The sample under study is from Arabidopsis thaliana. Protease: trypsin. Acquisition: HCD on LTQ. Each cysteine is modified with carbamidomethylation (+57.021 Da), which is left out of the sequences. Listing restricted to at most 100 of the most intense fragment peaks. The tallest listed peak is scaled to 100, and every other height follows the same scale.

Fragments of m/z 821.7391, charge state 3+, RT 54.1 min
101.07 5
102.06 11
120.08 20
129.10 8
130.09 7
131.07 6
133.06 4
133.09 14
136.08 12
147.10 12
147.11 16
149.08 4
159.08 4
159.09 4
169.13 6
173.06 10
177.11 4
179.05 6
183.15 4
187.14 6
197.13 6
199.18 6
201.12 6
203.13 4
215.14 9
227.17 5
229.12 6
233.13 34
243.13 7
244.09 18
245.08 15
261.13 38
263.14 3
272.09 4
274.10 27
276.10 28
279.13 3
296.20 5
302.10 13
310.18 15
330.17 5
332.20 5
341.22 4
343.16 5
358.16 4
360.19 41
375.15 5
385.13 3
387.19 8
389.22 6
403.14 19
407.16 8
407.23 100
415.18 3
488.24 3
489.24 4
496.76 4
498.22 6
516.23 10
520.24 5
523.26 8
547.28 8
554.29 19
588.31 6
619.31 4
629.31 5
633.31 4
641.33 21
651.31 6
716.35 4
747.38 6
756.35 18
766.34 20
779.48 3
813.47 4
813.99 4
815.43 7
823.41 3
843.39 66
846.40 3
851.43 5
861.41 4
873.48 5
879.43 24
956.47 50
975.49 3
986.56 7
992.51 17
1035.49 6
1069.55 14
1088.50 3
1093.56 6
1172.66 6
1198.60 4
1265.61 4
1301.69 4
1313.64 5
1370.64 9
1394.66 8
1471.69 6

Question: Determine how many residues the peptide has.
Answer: 21 residues long.

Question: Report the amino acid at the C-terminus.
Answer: Lysine, K.

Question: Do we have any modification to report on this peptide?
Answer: Yes, this peptide carries oxidation on M1.

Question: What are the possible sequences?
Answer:
1. M[Oxidation]LVYQDLLTGDELLSDSFPYK - confident, 98%

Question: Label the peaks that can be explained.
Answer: 101.07 = immonium Q | 102.06 = immonium E | 120.08 = immonium F | 129.10 = y1-H2O | 130.09 = y1-NH3 | 136.08 = immonium Y | 147.11 = y1 | 159.08 = internal TG | 173.06 = internal GD | 187.14 = internal LT-CO | 197.13 = b2-CH4SO | 199.18 = internal LL-CO | 201.12 = internal LS | 215.14 = internal LT | 227.17 = internal LL | 229.12 = internal DL | 233.13 = a2 | 243.13 = internal EL | 244.09 = internal QD | 245.08 = internal DE | 261.13 = b2 | 263.14 = internal VY | 274.10 = internal TGD | 296.20 = b3-CH4SO | 302.10 = internal GDE | 310.18 = y2 | 332.20 = a3 | 358.16 = internal DEL | 360.19 = b3 | 387.19 = internal LTGD | 389.22 = y3-H2O | 403.14 = internal TGDE | 407.16 = internal YQD | 407.23 = y3 | 415.18 = internal GDEL | 520.24 = internal YQDL | 523.26 = b4 | 554.29 = y4 | 641.33 = y5 | 756.35 = y6 | 766.34 = b6 | 815.43 = b7-CH4SO | 843.39 = y7 | 851.43 = a7 | 861.41 = b7-H2O | 879.43 = b7 | 956.47 = y8 | 975.49 = b8-NH3 | 992.51 = b8 | 1069.55 = y9 | 1093.56 = b9 | 1198.60 = y10 | 1265.61 = b11 | 1370.64 = y12 | 1394.66 = b12 | 1471.69 = y13

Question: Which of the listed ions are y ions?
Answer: y1, y2, y3, y4, y5, y6, y7, y8, y9, y10, y12 and y13.

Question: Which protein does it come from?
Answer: Translationally-controlled tumor protein 1 (TCTP1, P31265), residues 1 to 21; number of other genes with the same peptide: 6.